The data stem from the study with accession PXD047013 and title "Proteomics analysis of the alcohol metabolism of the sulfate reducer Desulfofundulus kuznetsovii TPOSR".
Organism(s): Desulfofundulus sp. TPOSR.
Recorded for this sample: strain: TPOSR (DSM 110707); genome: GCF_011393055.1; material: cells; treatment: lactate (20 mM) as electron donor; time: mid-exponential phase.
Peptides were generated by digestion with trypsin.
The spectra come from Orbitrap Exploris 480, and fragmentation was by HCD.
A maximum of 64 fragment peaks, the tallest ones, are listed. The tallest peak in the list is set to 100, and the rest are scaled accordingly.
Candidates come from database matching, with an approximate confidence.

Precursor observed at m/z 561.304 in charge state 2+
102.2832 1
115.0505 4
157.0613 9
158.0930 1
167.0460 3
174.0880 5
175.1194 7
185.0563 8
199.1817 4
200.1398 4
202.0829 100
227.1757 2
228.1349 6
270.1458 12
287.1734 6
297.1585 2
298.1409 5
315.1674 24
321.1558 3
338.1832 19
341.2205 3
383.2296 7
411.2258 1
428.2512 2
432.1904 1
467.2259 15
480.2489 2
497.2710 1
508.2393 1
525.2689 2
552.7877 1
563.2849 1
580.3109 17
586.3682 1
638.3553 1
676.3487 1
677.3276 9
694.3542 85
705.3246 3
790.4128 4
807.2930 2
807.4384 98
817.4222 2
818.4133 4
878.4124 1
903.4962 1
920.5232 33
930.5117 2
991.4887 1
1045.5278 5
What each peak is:
202.0829: b2
807.4384: y6
694.3542: y5
920.5232: y7
315.1674: b3
338.1832: y2
580.3109: y4
467.2259: y3
677.3276: y5-NH3
185.0563: b2-NH3
175.1194: y1
228.1349: int. NI
287.1734: a3
174.0880: a2
298.1409: b3-NH3
200.1398: int. NI-CO
199.1817: int. IL-CO
790.4128: y6-NH3
341.2205: int. NIL
321.1558: y2-NH3
525.2689: b5-NH3
227.1757: int. IL
297.1585: b3-H2O
428.2512: b4
411.2258: b4-NH3
552.7877: p-NH3²⁺
158.0930: y1-NH3
903.4962: y7-NH3
563.2849: y4-NH3
638.3553: b6-NH3
676.3487: y5-H2O
Assignment: SNILNLEYR
Probability: 99%
PTMs: none
Share of listed intensity explained: 88%
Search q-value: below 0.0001
Source protein: Putative adenylylsulfate reductase-associated electron transfer protein QmoB (SAMN02745219_03060, A0A1M6L585)
Protein positions: 437-445
Stretches of unproven order: S1-N2